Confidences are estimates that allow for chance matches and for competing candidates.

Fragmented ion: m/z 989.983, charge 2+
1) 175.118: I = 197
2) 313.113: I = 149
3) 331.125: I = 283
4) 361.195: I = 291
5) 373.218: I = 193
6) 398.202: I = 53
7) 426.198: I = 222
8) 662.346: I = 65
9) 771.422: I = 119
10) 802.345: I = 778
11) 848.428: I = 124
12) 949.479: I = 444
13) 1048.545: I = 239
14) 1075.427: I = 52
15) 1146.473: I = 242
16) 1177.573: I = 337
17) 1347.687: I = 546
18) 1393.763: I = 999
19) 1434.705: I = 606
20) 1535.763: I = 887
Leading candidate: GGDTITSGLEVTWTSTPTR
Est. probability: 90%
Close rivals: n/a
Elemental formula: C84H135N23O32; Calculated mass: 1977.9643 Da; Cleavages seen: 11 of 18; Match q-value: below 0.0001; Order not shown by the fragments: G1-T4, G8-L9, T14-T16, P17-T18
What each peak is:
1) 175.118: I = 197 = y1
2) 313.113: I = 149 = b4-H2O
3) 331.125: I = 283 = b4
4) 361.195: I = 291 = ?
5) 373.218: I = 193 = y3
6) 398.202: I = 53 = ?
7) 426.198: I = 222 = b5-H2O
8) 662.346: I = 65 = y6
9) 771.422: I = 119 = ?
10) 802.345: I = 778 = ?
11) 848.428: I = 124 = y7
12) 949.479: I = 444 = y8
13) 1048.545: I = 239 = y9
14) 1075.427: I = 52 = ?
15) 1146.473: I = 242 = ?
16) 1177.573: I = 337 = y10
17) 1347.687: I = 546 = y12
18) 1393.763: I = 999 = ?
19) 1434.705: I = 606 = y13
20) 1535.763: I = 887 = y14

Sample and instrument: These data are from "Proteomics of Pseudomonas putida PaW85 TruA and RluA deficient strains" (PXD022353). Organism(s): Pseudomonas putida KT2440. Sample conditions: strain: PaW85 (KT2440 isogenic); material: whole cells; genotype: wild type; medium: M9 glucose + casamino acids; time: mid-log phase. Proteins were digested with trypsin. The mass spectrometer was LTQ Orbitrap XL.